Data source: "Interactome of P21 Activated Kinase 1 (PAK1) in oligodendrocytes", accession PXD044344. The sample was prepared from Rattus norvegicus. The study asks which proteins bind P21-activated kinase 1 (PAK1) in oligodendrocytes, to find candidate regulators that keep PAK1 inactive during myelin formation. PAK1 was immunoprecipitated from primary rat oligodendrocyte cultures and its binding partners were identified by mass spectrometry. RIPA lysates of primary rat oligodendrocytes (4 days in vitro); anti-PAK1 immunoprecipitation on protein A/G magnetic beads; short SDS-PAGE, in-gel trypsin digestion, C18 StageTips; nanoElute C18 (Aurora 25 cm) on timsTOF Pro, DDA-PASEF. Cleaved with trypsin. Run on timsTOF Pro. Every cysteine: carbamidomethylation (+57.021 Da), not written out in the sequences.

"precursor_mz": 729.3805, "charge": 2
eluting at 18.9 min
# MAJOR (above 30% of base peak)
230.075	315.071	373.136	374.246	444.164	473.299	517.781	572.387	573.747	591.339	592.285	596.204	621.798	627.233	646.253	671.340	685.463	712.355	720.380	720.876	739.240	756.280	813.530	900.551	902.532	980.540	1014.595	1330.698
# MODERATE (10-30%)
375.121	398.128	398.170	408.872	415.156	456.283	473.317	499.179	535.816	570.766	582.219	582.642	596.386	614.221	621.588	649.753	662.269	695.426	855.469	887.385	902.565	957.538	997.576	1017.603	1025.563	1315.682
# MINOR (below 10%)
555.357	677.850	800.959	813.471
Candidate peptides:
- (ac)-TDNANSQLVVRAK, firm
Modifications: acetylation on the N-terminus; Molecular formula: C60H104N20O22; Monoisotopic mass: 1456.7634 Da; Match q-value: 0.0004; Taxon: Rattus norvegicus
Fragment assignments:
685.463 → y_6
572.387 → y_5
374.246 → y_3
756.280 → b_7-NH3
720.876 → prec-NH3++
373.136 → b_3
1014.595 → y_9
900.551 → y_8
444.164 → b_4
591.339 → y_11-H2O++
720.380 → prec-H2O++
813.530 → y_7
627.233 → b_6-H2O
456.283 → y_4-NH3
473.317 → y_4
415.156 → internal DNAN
997.576 → y_9-NH3
555.357 → y_5-NH3